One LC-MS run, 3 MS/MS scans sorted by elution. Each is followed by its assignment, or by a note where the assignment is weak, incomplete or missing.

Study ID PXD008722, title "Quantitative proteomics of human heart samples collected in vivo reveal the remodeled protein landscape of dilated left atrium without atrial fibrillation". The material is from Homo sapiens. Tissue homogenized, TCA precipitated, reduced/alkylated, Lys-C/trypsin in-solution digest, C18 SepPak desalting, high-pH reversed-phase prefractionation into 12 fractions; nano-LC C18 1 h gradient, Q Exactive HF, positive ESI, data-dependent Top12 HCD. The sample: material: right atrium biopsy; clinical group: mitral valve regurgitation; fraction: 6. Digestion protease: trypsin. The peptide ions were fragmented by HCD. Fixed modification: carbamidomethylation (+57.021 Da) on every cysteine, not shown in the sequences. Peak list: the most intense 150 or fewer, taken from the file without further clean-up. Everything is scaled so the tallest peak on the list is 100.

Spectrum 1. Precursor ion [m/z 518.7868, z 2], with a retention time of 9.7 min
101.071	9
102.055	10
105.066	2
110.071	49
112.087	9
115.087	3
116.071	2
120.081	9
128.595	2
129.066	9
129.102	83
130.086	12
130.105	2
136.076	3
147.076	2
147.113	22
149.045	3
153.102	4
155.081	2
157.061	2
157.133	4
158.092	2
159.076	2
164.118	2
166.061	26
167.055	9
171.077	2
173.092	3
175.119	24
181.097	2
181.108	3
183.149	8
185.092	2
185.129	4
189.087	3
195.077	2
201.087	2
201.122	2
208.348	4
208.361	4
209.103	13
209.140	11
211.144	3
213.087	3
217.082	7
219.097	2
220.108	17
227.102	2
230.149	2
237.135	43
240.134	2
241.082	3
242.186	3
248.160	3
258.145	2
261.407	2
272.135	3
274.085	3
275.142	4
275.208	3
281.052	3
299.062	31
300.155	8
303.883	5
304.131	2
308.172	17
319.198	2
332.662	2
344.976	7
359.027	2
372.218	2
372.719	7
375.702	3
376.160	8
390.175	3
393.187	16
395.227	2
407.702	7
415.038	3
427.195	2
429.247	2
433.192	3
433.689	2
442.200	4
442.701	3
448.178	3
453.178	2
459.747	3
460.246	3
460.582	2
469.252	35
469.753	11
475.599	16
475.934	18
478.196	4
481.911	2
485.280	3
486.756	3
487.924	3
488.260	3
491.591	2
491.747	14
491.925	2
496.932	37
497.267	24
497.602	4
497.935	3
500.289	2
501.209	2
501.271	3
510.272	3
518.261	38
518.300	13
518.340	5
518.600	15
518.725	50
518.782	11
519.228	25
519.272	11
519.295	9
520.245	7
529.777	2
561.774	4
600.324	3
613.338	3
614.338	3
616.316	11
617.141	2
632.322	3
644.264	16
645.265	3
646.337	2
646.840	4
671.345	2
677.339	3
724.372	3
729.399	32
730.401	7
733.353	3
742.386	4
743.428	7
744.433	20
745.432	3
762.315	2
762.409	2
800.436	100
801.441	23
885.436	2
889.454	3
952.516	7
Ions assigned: H immonium at 110.071, R-NH3 immonium at 112.087, y1-NH3 at 158.092, y1 at 175.119, a2 at 209.140, b2 at 237.135, y2-NH3 at 272.135, b3 at 308.172, y8 2+ at 469.252, y8 2+ M+1 at 469.753, prec-NH3 2+ at 510.272, prec 2+ at 518.782, y5 at 616.316, b6-NH3 at 632.322, y6 at 729.399, y6 M+1 at 730.401, y7 at 800.436, y7 M+1 at 801.441
Proposed sequence: VHALNNVNR (confidence 80%); else other (confidence 20%)
Neutral mass: 1035.559 Da

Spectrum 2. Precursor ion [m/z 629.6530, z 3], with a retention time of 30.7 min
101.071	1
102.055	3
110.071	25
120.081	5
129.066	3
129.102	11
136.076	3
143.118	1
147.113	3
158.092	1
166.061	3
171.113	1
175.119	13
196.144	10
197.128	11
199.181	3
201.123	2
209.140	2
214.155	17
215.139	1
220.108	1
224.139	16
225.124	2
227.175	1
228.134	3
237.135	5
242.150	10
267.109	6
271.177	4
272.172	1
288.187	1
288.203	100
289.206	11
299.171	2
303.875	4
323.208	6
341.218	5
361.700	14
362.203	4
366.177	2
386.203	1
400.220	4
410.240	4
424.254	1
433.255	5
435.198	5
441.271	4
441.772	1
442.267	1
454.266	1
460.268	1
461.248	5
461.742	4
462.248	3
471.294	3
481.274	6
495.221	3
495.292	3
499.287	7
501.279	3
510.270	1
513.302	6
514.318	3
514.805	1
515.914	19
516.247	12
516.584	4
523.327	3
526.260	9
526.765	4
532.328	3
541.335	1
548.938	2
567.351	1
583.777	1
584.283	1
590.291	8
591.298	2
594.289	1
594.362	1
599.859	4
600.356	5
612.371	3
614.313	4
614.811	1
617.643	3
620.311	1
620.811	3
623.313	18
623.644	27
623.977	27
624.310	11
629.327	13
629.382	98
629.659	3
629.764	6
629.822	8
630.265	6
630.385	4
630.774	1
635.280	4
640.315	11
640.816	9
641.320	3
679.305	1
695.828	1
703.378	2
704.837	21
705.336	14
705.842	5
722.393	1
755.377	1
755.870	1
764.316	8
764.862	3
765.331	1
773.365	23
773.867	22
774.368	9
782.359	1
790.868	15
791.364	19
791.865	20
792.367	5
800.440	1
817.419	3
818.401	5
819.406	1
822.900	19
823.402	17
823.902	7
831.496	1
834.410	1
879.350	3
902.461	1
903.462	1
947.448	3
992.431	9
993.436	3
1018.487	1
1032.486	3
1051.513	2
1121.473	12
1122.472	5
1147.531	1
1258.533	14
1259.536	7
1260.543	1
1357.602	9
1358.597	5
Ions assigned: none made
Proposed sequence: not identified
Neutral mass: 1885.937 Da

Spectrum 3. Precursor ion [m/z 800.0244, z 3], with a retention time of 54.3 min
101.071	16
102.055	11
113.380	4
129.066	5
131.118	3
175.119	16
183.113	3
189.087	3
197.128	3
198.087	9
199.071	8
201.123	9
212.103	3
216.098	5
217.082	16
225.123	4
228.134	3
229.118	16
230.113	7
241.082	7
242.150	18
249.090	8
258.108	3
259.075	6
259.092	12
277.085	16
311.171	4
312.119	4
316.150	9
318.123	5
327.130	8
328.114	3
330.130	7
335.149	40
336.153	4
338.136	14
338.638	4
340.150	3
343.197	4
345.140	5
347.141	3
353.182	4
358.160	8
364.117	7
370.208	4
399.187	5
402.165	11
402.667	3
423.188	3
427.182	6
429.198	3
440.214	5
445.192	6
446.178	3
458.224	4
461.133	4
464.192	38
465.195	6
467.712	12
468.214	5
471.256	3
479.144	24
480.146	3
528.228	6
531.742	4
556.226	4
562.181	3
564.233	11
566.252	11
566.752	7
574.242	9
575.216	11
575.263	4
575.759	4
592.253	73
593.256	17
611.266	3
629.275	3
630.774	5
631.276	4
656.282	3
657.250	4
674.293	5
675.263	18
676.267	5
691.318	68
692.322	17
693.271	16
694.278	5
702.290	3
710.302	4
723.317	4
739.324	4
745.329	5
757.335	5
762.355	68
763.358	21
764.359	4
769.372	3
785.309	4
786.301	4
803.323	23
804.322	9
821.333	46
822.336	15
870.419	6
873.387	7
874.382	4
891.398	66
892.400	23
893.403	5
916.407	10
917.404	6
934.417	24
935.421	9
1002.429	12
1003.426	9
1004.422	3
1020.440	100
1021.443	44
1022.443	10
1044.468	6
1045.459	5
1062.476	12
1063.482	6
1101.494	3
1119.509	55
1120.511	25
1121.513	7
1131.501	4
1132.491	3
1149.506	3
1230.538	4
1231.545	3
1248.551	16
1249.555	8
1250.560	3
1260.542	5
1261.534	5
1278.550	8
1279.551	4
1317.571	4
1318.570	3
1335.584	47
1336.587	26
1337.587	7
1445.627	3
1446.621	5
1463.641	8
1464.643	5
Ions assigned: none made
Proposed sequence: unknown
Neutral mass: 2397.051 Da